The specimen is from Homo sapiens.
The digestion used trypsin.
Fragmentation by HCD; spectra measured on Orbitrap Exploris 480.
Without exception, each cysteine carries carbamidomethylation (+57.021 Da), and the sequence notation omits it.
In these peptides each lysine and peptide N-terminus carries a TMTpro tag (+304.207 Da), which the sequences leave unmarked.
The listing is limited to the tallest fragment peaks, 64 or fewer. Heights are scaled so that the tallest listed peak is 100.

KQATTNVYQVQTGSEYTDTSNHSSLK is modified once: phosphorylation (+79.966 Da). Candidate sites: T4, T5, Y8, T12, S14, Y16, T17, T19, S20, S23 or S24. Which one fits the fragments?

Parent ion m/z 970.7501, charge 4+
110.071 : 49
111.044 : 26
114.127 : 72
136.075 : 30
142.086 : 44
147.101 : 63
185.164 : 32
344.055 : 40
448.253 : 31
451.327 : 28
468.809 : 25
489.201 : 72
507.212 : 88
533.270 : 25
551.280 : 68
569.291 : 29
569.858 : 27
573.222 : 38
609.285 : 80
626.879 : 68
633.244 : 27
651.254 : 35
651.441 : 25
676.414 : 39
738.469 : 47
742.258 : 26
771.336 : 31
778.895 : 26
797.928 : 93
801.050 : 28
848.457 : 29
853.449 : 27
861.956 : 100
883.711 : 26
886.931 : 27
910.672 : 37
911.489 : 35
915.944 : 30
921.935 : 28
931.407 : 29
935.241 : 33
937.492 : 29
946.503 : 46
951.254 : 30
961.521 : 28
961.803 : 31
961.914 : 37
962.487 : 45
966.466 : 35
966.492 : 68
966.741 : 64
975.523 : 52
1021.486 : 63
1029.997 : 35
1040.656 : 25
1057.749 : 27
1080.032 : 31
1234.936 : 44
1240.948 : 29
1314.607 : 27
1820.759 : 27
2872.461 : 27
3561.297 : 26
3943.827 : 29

The modified site is Y8, giving KQATTNVY[+79.9663]QVQTGSEYTDTSNHSSLK. The site that agrees with b6(2+) at 626.879, b7(2+) at 676.414 and y20(2+) at 1314.607 is Y8 and not T5. ion(s): b6(2+) at 626.879, b7(2+) at 676.414 and y20(2+) at 1314.607 | fits: Y8 | does not fit: T4. b8(2+) at 797.928, b9(2+) at 861.956 and b11(2+) at 975.523: consistent with Y8, not with T12.

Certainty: 90%
Fragment annotation:
| m/z | ion |
|---|---|
| 110.071 | immonium H |
| 136.075 | immonium Y |
| 451.327 | y1 |
| 468.809 | b3(2+) |
| 569.858 | b5(2+) |
| 626.879 | b6(2+) |
| 651.441 | y3 |
| 676.414 | b7(2+) |
| 738.469 | y4 |
| 778.895 | y11(2+) |
| 797.928 | b8(2+) |
| 853.449 | b9-17(2+) |
| 861.956 | b9(2+) |
| 886.931 | y13(2+) |
| 911.489 | b10(2+) |
| 966.492 | precursor-17(4+) |
| 966.741 | precursor-17(4+) iso1 |
| 975.523 | b11(2+) |
| 1021.486 | y16-17(2+) |
| 1029.997 | y16(2+) |
| 1314.607 | y20(2+) |